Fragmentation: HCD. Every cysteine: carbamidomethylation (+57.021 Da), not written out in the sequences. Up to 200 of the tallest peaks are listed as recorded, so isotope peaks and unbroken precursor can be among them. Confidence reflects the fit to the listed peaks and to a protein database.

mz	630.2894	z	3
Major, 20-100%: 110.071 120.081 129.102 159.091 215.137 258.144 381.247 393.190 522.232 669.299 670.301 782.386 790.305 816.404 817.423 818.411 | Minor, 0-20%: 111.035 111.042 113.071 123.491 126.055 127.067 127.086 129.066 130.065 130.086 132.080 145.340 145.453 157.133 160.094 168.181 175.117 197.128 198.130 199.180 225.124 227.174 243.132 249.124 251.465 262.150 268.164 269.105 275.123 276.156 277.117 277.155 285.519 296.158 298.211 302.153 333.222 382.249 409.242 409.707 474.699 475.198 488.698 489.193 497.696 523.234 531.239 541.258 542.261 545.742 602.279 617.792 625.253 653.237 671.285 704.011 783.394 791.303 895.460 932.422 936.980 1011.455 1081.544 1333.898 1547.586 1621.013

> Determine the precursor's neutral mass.
It is 1887.846 Da, since (m/z − 1.00728) × 3 gives that value.

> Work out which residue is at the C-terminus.
Arginine [R].

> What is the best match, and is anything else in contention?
{"ESWMHHWLLFEMSR": 0.99}

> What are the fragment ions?
y1 (175.117), y2 (262.150), y3 (393.190), y4 (522.232), y5 (669.299), y6 (782.386), y7 (895.460), y8 (1081.544), b7^2+ (497.696), b6-H2O (790.305), b7-H2O^2+ (488.698), Imm-H (110.071), Imm-F (120.081), Imm-W (159.091), Imm-W iso1 (160.094), y4 iso1 (523.234), y5 iso1 (670.301), y6 iso1 (783.394), b6-H2O iso1 (791.303)